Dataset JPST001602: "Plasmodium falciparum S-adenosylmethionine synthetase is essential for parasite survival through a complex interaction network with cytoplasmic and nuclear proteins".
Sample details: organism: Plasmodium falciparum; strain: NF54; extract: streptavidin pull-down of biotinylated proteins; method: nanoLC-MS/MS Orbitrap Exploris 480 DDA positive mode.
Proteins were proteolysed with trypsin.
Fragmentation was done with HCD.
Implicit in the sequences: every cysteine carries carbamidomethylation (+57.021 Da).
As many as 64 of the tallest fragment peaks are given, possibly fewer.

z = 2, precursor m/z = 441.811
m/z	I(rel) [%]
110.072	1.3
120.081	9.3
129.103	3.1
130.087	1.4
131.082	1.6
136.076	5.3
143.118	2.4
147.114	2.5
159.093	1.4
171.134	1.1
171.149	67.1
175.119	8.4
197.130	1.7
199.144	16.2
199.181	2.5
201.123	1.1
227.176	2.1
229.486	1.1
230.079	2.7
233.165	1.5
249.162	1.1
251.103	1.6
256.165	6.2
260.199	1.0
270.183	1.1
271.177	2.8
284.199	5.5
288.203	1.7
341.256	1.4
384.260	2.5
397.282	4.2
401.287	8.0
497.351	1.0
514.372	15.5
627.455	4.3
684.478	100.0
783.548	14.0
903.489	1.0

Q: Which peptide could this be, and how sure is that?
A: VVGLILIR
Estimated probability: 0.99

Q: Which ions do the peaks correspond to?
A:
a(2)	171.149
y(1)	175.119
b(2)	199.144
int. LI-CO	199.181
int. LI	227.176
b(3)	256.165
int. VGL	270.183
y(2)-NH3	271.177
int. GLI	284.199
y(2)	288.203
y(3)-NH3	384.260
int. GLIL	397.282
y(3)	401.287
y(4)	514.372
y(5)	627.455
y(6)	684.478
y(7)	783.548